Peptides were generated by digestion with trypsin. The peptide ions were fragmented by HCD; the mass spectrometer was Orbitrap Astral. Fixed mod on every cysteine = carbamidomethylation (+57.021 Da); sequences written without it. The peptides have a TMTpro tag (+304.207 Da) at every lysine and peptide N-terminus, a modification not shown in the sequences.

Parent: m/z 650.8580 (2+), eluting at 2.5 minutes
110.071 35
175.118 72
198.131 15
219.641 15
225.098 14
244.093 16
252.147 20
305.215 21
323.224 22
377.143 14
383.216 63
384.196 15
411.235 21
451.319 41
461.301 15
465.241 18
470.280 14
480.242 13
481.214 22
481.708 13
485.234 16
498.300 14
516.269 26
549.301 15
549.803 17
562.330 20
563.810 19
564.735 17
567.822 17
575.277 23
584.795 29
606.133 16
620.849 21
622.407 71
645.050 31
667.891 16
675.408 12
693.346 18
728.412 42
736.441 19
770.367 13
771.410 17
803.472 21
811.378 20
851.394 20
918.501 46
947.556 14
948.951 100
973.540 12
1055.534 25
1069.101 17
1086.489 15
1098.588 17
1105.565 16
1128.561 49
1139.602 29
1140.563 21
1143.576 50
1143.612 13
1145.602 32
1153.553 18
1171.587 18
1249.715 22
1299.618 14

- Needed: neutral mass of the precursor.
  Using (m/z − 1.00728) × 2, the mass is 1299.701 Da.

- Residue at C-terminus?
  Arginine, i.e. R.

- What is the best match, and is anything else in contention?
  * AWLQDAHR (prob. 95%)

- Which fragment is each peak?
  110.07 (Imm-H); 175.12 (y1); 305.22 (tag ion); 383.22 (y3); 481.21 (y4-17); 562.33 (b2); 675.41 (b3); 803.47 (b4); 918.50 (b5)

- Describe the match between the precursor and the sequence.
  Error +0.5 ppm vs. calculated m/z 650.8577.